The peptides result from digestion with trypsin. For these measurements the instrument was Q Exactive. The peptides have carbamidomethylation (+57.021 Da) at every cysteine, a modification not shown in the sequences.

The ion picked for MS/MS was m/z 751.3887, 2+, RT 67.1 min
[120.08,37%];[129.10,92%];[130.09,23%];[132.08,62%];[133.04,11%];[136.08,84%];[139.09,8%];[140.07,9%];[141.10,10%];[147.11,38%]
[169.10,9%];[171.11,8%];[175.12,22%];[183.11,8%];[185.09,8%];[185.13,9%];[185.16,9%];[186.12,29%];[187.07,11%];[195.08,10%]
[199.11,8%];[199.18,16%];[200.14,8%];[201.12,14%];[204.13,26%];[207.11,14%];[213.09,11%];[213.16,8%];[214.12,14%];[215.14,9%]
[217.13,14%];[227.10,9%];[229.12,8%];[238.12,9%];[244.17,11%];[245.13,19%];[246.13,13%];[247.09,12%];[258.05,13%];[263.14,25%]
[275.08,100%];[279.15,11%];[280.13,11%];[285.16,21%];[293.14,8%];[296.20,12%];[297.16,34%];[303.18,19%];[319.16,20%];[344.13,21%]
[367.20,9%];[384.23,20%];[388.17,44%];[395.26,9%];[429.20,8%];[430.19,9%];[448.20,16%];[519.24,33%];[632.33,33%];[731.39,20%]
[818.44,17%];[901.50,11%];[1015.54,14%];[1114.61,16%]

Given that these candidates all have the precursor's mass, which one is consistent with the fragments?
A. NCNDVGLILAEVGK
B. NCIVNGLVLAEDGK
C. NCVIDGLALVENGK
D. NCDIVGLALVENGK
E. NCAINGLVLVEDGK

Option B.

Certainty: 0.99
Peaks accounted for:
b2: 275.08
y1-H2O: 129.10
b3: 388.17
y1: 147.11
y6: 632.33
y5: 519.24
y2-H2O: 186.12
y2: 204.13
y1-NH3: 130.09
int(NGL): 285.16
y3: 319.16
int(IVNG): 384.23
y7: 731.39
y11: 1114.61
y4: 448.20
y10: 1015.54
b2-NH3: 258.05
a2: 247.09
y9: 901.50
imm. C(cam): 133.04
y4-H2O: 430.19